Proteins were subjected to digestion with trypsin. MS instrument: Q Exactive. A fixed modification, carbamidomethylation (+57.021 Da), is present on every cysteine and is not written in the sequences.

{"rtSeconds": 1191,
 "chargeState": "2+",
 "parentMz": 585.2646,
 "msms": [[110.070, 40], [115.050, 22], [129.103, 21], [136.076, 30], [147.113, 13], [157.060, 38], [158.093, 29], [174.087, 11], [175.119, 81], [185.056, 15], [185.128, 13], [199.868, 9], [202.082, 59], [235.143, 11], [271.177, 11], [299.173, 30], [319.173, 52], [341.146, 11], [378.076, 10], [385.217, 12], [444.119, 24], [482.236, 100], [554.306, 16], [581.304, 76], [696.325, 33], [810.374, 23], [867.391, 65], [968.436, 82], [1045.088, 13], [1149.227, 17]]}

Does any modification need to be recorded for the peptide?
No, there is none to report.

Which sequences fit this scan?
SNTGNDVYSGR (confidence 0.99)

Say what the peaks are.
136.08 immonium Y | 158.09 y1-NH3 | 174.09 a2 | 175.12 y1 | 185.06 b2-NH3 | 202.08 b2 | 319.17 y3 | 482.24 y4 | 581.30 y5 | 696.33 y6 | 810.37 y7 | 867.39 y8 | 968.44 y9

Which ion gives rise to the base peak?
That's y4 at m/z 482.236, in other words the last 4 residues (YSGR), charge 1+.

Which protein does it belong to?
Short chain dehydrogenase (HMPREF9195_00101, A0AA87TG04, Treponema medium), residues 193 to 203.